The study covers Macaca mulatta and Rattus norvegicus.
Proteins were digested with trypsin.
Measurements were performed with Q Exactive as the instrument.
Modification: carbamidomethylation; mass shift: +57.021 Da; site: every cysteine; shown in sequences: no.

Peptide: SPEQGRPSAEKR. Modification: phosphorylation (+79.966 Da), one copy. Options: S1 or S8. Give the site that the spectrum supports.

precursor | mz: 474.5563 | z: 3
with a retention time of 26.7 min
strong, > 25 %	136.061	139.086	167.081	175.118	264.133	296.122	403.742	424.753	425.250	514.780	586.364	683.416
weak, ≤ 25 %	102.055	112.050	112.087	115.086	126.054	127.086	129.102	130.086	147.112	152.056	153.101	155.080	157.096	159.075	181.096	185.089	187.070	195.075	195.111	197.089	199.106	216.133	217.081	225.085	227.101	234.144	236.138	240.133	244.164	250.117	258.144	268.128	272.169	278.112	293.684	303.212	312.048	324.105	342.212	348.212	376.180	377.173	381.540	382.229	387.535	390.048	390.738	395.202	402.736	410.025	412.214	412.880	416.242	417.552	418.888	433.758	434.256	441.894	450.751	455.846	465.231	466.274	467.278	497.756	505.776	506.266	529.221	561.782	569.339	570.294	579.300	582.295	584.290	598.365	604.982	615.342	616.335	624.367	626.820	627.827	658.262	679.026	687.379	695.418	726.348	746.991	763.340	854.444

The fragment evidence, y8++ at 450.751, y9++ at 514.780 and y10++ at 579.300, agrees with S1 but not with S8. With the modification at S1, the peptide reads S[+79.9663]PEQGRPSAEKR.

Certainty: 99%
Marked peaks: 175.118 y1; 303.212 y2; 687.379 y6; 450.751 y8++; 514.780 y9++; 579.300 y10++; 627.827 y11++; 418.888 y11+++; 505.776 y9-H2O++; 506.266 y9-NH3++; 570.294 y10-H2O++; 167.081 b2-H3PO4; 296.122 b3-H3PO4; 441.894 parent-H3PO4+++; 102.055 immonium E; 112.087 immonium R-NH3